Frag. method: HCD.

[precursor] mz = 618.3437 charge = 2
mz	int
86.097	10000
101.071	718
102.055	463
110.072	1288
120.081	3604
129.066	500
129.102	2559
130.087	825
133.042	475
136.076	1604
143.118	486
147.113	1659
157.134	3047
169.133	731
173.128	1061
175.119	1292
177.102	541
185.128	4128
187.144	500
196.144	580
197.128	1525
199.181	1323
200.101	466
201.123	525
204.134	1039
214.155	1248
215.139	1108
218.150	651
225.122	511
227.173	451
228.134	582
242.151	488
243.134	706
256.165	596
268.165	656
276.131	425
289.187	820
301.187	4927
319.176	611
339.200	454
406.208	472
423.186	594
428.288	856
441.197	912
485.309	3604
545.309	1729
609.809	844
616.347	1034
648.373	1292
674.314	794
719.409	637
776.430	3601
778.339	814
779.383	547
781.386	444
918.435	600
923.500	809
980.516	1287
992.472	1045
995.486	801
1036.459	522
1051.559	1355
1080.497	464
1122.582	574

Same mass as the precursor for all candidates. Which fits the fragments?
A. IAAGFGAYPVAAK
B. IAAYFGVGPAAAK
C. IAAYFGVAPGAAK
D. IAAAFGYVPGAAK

The answer is A, IAAGFGAYPVAAK.

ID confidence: 0.99
Peak annotations: 86.097 (L/I immonium), 101.071 (int AG-CO), 120.081 (F immonium), 129.066 (int AG), 129.102 (y1-H2O), 130.087 (y1-NH3), 136.076 (Y immonium), 147.113 (y1), 157.134 (a2), 169.133 (int PV-CO), 185.128 (b2), 197.128 (int PV), 200.101 (int AAG), 201.123 (y2-NH3), 218.150 (y2), 242.151 (int VAA), 256.165 (b3), 268.165 (int PVA), 289.187 (y3), 339.200 (int PVAA), 485.309 (y5), 648.373 (y6), 719.409 (y7), 776.430 (y8), 923.500 (y9), 980.516 (y10), 1051.559 (y11)